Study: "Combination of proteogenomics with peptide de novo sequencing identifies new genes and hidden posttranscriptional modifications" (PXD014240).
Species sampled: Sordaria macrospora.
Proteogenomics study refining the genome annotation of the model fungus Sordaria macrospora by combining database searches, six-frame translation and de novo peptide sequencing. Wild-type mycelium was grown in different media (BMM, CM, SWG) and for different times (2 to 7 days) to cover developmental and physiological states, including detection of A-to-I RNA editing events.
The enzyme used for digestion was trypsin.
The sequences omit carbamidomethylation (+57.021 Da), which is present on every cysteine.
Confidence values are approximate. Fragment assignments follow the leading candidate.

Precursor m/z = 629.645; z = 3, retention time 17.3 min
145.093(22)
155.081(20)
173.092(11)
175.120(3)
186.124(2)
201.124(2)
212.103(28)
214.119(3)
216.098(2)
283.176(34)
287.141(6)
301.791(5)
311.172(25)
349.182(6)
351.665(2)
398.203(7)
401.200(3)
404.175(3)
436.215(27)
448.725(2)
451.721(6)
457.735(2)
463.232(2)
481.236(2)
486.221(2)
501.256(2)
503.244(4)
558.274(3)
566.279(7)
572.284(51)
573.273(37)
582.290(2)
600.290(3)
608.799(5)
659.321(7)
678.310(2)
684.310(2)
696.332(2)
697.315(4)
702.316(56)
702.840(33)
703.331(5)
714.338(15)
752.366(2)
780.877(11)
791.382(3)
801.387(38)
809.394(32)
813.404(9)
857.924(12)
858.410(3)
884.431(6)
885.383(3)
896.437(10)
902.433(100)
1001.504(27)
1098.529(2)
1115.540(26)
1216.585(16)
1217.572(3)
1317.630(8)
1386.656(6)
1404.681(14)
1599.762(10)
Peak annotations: y1 +R = 175.12, y3 +SS = 349.18, y4 +S = 436.22, y5 +H = 573.27, y5²⁺ = 287.14, y6 +Q[Deamidated] = 702.32, y6²⁺ = 351.67, y7 +V = 801.39, y7²⁺ = 401.20, y8 +T = 902.43, y8²⁺ = 451.72, y9 +V = 1001.50, y9²⁺ = 501.26, y10 +N = 1115.54, y10²⁺ = 558.27, y11 +T = 1216.59, y11²⁺ = 608.80, y12 +T = 1317.63, y12²⁺ = 659.32, y13 +S = 1404.68, y13²⁺ = 702.84, y14²⁺ +V = 752.37, y15²⁺ +G = 780.88, y16²⁺ +G = 809.39, y17²⁺ +P = 857.92, y17³⁺ = 572.28, b2 +TA = 173.09, b17²⁺ = 813.40, y6-H2O = 684.31, y8-H2O = 884.43, y10-NH3 = 1098.53, y11-NH3²⁺ = 600.29, y13-H2O = 1386.66, y16-H2O = 1599.76, b2-H2O = 155.08, internal-NV-CO = 186.12, internal-VT = 201.12, internal-PGG = 212.10, internal-NV = 214.12, internal-TN = 216.10, internal-PGGV = 311.17, internal-PGGVS = 398.20, internal-STTN = 404.18
Best match: TAPGGVSTTNVTVQ[Deamidated]HSSSR, probability 0.99
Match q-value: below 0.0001
Measured neutral mass: 1885.913 Da